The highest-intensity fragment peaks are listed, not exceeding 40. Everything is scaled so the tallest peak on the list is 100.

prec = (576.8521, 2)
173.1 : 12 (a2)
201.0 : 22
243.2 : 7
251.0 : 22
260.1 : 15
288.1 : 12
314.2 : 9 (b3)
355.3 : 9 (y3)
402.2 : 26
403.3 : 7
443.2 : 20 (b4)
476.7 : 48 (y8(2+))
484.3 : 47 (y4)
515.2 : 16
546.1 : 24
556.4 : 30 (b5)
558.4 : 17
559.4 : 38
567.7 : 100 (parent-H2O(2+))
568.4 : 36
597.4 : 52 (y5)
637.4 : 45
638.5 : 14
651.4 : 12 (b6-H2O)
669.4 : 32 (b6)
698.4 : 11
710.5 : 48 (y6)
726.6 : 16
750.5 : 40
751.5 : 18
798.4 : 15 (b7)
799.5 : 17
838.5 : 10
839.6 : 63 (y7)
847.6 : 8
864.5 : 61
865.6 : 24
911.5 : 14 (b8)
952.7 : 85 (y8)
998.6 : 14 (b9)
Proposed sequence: SLLEILEISK(+8.01)
Confidence: 99%
Theoretical neutral mass: 1151.6893 Da
Mass error: +0.3 ppm
Intensity explained: 55%
Bond coverage: 8 of 9
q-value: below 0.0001
Protein: Uncharacterized protein (NWMN_2527, A0A0H3KAN0)
Protein positions: 54-63
Neutral mass: 1151.690 Da
Order not fixed by the main ion series: S1-L2

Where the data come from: Organism of origin: Staphylococcus aureus subsp. aureus str. Newman. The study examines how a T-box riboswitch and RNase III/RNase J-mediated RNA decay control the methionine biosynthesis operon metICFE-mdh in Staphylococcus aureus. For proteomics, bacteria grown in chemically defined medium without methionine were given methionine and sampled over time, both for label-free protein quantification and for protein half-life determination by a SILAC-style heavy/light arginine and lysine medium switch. Experimental condition: strain: Newman; material: cells; medium: chemically defined medium without methionine; treatment: methionine addition after methionine deprivation; dose: 10 mM methionine. For digestion, trypsin was used. The fragment scans are low resolution (about ±0.5 m/z).